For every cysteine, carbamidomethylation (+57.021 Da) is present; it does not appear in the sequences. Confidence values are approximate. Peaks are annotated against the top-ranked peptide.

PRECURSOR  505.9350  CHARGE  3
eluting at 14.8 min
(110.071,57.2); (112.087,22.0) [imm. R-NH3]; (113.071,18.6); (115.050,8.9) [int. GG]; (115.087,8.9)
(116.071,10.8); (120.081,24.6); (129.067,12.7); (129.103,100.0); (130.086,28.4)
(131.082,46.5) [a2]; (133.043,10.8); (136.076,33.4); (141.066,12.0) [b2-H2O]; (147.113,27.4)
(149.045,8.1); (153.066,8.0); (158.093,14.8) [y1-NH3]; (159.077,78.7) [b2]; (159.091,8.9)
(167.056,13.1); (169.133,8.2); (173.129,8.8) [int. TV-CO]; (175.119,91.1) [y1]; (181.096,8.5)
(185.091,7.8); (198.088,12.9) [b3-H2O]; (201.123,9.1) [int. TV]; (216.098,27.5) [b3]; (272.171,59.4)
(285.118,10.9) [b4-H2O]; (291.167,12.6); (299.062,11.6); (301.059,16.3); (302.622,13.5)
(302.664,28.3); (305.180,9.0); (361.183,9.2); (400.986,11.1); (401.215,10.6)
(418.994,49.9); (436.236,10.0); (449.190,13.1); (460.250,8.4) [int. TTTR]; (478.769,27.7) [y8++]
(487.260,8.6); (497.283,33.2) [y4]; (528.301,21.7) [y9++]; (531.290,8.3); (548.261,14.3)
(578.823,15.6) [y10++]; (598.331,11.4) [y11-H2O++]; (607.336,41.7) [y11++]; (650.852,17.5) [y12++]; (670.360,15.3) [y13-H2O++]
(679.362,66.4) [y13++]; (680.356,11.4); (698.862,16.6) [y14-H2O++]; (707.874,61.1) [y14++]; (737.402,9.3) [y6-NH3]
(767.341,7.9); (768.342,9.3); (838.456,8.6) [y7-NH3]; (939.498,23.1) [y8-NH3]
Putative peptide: TGGSGTVTTTRPPQR (prob. 99%)
Mods: none
Error: +2.0 ppm
Bonds covered: 9 of 14
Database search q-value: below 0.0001
Order not shown by the fragments: T8-R11, P12-Q14

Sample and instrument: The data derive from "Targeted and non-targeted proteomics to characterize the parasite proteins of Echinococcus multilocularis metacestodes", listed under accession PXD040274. Organism of origin: Echinococcus multilocularis. Conditions of this sample: material: metacestode vesicle tissue; method: nanoLC C18, Q Exactive, data-dependent label-free. Proteolytic enzyme: trypsin. Ions fragmented via HCD.